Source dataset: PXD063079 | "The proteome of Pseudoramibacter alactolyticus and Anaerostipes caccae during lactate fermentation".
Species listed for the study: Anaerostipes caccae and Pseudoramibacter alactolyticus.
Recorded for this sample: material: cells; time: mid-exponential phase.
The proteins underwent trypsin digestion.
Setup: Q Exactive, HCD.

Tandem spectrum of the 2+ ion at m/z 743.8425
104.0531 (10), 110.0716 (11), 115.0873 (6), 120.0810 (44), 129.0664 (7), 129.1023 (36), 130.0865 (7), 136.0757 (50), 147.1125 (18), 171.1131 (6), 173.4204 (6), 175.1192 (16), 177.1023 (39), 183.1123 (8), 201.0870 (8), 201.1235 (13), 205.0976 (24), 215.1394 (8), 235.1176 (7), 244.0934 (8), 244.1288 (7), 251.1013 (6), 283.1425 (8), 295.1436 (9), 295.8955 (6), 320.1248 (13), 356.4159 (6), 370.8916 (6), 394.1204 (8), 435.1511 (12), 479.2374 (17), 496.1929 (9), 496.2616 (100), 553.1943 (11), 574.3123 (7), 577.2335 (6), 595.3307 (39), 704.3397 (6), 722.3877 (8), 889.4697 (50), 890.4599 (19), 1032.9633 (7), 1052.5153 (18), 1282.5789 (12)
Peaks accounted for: [(496.26, "y4"), (889.47, "y7"), (136.08, "Y immonium"), (120.08, "F immonium"), (595.33, "y5"), (177.10, "a2"), (205.10, "b2"), (479.24, "y4-NH3"), (175.12, "y1"), (320.12, "b3"), (1282.58, "y10"), (435.15, "b4"), (110.07, "H immonium"), (295.14, "int. FF"), (235.12, "int. PH")]
Top hit: GFDDYFFVPHSR (99%)
Modified residues: none
Monoisotopic mass: 1485.6677 Da
Source protein: Homoserine O-acetyltransferase (metA, B0MAK1)
Measured neutral mass: 1485.670 Da
Order not fixed by the main ion series: G1-F2, P9-S11